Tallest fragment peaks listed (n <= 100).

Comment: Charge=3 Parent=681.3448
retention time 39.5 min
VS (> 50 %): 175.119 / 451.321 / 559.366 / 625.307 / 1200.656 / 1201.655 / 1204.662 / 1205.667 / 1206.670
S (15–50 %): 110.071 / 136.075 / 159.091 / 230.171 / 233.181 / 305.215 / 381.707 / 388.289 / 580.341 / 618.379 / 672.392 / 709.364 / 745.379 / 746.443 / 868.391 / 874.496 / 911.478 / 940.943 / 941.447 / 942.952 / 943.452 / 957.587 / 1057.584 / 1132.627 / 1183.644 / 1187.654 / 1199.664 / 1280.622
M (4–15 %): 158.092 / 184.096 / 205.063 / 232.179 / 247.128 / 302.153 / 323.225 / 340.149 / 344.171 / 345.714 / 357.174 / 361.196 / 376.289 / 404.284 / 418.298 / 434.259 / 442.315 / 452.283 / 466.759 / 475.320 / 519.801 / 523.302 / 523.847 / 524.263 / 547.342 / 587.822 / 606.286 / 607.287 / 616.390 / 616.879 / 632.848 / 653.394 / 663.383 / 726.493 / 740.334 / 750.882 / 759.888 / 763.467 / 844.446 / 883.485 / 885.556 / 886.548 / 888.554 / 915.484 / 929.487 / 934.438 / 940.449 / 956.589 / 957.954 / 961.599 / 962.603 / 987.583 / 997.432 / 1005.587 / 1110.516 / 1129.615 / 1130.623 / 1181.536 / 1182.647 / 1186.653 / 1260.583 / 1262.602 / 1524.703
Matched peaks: 175.119 -> y1 +R, 361.196 -> y2 +W, 524.263 -> y3 +Y, 625.307 -> y4 +T, 740.334 -> y5 +D, 868.391 -> y6 +Q, 997.432 -> y7 +E, 1110.516 -> y8 +L, 1280.622 -> y10 +VA, 1524.703 -> y12 +ED, 381.707 -> b4++, 466.759 -> b6++ +VA, 523.302 -> b7++ +L, 587.822 -> b8++ +E, 709.364 -> b10++ +QD, 759.888 -> b11++ +T, 158.092 -> y1-NH3, 344.171 -> y2-NH3, 1262.602 -> y10-H2O, 745.379 -> b4-NH3, 844.446 -> b5-NH3, 915.484 -> b6-NH3, 750.882 -> b11-H2O++, 136.075 -> imm. Y, 159.091 -> imm. W, 305.215 -> cleaved tag
Peptide call: [TMTpro]-GREDVALEQDTYWR (almost certain)
PTMs: a TMTpro tag on the N-terminus; Chemical formula: C83[13C]7H137N23[15N]2O29; Calculated mass: 2041.0190 Da; Precursor mass error: -3.1 ppm; Cleavages seen: 10 of 13; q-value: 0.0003; Observed mass: 2041.013 Da; Residues whose order the peaks leave open: G1-R2, E3-D4, V5-A6

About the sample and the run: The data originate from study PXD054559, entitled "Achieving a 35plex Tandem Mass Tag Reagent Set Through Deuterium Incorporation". This sample is of Homo sapiens origin. Experimental condition: material: cells. Enzyme used for proteolysis: trypsin. Peptides were fragmented with HCD.